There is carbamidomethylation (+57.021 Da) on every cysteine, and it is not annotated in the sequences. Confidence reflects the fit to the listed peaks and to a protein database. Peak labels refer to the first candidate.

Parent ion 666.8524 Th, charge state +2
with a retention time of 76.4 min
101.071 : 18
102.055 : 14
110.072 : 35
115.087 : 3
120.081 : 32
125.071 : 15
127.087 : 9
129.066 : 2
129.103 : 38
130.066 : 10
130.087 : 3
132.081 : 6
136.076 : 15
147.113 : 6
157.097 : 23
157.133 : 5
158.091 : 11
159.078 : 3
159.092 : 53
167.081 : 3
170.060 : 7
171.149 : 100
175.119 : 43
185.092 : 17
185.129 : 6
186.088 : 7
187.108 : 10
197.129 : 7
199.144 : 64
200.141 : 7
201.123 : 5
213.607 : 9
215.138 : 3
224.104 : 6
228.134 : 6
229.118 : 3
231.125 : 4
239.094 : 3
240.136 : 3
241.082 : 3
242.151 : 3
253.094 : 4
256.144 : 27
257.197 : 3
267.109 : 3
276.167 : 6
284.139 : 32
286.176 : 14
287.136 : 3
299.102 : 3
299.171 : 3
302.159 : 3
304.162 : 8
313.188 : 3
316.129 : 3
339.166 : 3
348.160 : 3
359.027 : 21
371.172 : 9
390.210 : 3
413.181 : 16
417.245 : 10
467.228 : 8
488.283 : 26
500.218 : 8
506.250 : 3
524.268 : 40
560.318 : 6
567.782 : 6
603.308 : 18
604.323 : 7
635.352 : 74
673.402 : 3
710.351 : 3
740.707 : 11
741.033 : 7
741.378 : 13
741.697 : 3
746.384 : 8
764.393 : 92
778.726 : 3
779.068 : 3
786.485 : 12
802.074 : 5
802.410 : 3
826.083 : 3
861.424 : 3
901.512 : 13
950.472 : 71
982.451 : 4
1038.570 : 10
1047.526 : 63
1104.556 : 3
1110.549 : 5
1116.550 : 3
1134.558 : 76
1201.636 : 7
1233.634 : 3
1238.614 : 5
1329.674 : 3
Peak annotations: y1 at 175.119, y2 at 304.162, y3 at 417.245, y4 at 488.283, y5 at 635.352, y6 at 764.393, y7 at 950.472, y8 at 1047.526, y8^2+ at 524.268, y9 at 1134.558, y9^2+ at 567.782, y10 at 1233.634, b2 at 199.144, b3 at 286.176, y1-NH3 at 158.091, y2-NH3 at 287.136, y6-H2O at 746.384, y7-NH3^2+ at 467.228, y9-H2O at 1116.550, a2 at 171.149, internal SP-CO at 157.097, internal AI-CO at 157.133, internal SP-H2O at 167.081, internal SP at 185.092, internal AI at 185.129, internal VS at 187.108, internal PW-CO at 256.144, internal PW at 284.139, internal WE at 316.129, internal SPW at 371.172, internal PWE at 413.181, internal SPWE at 500.218, immonium E at 102.055, immonium F at 120.081, immonium W at 159.092
Potential peptides:
* VVSPWEFAIER	firm
PTMs: none
Molecular formula: C63H93N15O17
Calculated monoisotopic mass: 1331.6874 Da
Matched intensity: 69%
Bonds covered: 10 of 10
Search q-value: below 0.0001

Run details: The sample is from Dreissena polymorpha. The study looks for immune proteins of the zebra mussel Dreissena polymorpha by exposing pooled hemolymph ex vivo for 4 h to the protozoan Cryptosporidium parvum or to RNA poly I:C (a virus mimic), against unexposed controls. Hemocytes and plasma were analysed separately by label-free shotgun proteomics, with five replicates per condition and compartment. The protein sample was treated with trypsin for digestion. MS used: Q Exactive HF.